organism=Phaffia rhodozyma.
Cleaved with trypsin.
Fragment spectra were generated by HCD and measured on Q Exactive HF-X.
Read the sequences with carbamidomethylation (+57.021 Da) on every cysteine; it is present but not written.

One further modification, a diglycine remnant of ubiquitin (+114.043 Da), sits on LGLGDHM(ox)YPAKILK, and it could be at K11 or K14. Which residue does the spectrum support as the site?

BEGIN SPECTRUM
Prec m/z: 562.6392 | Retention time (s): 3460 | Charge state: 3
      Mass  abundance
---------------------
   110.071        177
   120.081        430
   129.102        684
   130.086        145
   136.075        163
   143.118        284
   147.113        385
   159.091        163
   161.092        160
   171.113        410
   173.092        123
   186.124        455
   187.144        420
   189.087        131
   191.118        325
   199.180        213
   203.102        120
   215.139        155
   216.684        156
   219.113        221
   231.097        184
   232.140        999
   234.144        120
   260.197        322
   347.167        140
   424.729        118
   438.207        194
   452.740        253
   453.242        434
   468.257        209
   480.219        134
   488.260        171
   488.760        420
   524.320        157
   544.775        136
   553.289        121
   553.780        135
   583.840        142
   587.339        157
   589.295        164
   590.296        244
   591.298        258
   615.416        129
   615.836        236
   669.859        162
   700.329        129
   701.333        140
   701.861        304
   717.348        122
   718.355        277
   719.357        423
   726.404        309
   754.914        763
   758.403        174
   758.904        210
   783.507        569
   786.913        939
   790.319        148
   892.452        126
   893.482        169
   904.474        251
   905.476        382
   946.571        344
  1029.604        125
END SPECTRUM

Answer: K11 (LGLGDHM(ox)YPAK(gg)ILK). K11, not K14, is consistent with y_1 at 147.113, y_3^2 at 187.144 and y_2 at 260.197.

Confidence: 99%
Peak labels:
  786.913 y_13^2
  754.914 y_13-64^2
  129.102 y_1-18
  783.507 y_6
  187.144 y_3^2
  171.113 b_2
  147.113 y_1
  946.571 y_7
  260.197 y_2
  726.404 y_12-64^2
  701.861 y_11^2
  143.118 a_2
  615.836 y_9^2
  758.904 y_12^2+i
  110.071 imm(H)
  758.403 y_12^2
  136.075 imm(Y)
  669.859 y_11-64^2
  524.320 int PAK(gg)I
  130.086 y_1-17
  583.840 y_9-64^2
  615.416 y_4
  1029.604 y_8-64